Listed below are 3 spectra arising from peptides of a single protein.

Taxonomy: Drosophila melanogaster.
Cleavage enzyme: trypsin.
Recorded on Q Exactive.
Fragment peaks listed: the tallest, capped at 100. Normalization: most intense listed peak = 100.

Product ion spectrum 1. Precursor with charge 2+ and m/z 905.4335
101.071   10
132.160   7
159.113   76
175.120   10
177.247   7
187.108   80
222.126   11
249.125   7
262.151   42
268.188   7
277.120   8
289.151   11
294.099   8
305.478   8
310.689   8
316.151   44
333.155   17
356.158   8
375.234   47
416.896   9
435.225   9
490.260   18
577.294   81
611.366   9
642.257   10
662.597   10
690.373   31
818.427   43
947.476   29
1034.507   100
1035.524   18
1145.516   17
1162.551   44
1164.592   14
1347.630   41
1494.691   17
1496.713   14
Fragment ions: [(175.120, "y1 +R"), (262.151, "y2 +S"), (375.234, "y3 +I"), (490.260, "y4 +D"), (577.294, "y5 +S"), (690.373, "y6 +I"), (818.427, "y7 +Q"), (947.476, "y8 +E"), (1034.507, "y9 +S"), (1162.551, "y10 +Q"), (1347.630, "y12 +GQ"), (1494.691, "y13 +F"), (187.108, "b2 +SV"), (316.151, "b3 +E"), (159.113, "a2"), (249.125, "int. EF-CO"), (277.120, "int. EF"), (333.155, "int. FGQ"), (101.071, "Q immonium")]
Plausible peptides:
1. SVEFGQQSEQISDISR, 99%

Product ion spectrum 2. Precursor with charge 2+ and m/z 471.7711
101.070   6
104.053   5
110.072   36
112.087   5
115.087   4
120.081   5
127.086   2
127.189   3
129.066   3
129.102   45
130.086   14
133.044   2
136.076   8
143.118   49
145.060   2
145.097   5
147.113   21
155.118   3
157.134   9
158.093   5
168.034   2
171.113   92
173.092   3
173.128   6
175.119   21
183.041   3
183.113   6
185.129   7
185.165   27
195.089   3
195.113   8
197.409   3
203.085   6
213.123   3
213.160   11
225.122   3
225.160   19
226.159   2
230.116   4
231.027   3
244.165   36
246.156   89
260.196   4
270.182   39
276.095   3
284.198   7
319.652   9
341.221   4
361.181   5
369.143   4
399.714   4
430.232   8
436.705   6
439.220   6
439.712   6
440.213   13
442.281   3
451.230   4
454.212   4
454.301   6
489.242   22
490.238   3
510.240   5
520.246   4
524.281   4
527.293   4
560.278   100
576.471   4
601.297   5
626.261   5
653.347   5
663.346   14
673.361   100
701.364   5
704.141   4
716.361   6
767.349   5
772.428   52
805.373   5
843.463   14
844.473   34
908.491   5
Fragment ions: [(175.119, "y1 +R"), (246.156, "y2 +A"), (361.181, "y3 +D"), (489.242, "y4 +Q"), (560.278, "y5 +A"), (673.361, "y6 +L"), (772.428, "y7 +V"), (843.463, "y8 +A"), (171.113, "b2 +VA"), (270.182, "b3 +V"), (454.301, "b5 +LA"), (158.093, "y1-NH3"), (143.118, "a2"), (157.134, "int. LA-CO"), (185.129, "int. LA"), (185.165, "int. VL-CO"), (213.160, "int. VL"), (284.198, "int. AVL"), (101.070, "Q immonium"), (112.087, "R-NH3 immonium")]
Plausible peptides:
1. VAVLAQDAR, 99%

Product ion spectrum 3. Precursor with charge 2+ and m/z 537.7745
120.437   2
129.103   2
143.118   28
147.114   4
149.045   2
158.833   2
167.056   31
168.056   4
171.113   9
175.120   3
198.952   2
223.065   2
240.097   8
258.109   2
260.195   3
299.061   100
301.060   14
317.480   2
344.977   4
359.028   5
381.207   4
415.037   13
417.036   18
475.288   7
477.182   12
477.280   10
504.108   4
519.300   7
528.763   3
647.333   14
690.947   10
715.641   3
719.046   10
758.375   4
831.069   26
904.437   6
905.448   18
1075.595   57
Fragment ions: [(147.114, "y1 +K"), (260.195, "y2 +L"), (475.288, "y4 +NT"), (647.333, "y6 +GD"), (904.437, "y8 +EQ"), (171.113, "b2 +AV"), (129.103, "y1-H2O"), (758.375, "y7-NH3"), (143.118, "a2"), (528.763, "parent-H2O²⁺")]
Plausible peptides:
1. AVEQGDNTLK, 99%

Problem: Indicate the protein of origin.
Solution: Laminin subunit gamma-1 (LanB2, P15215).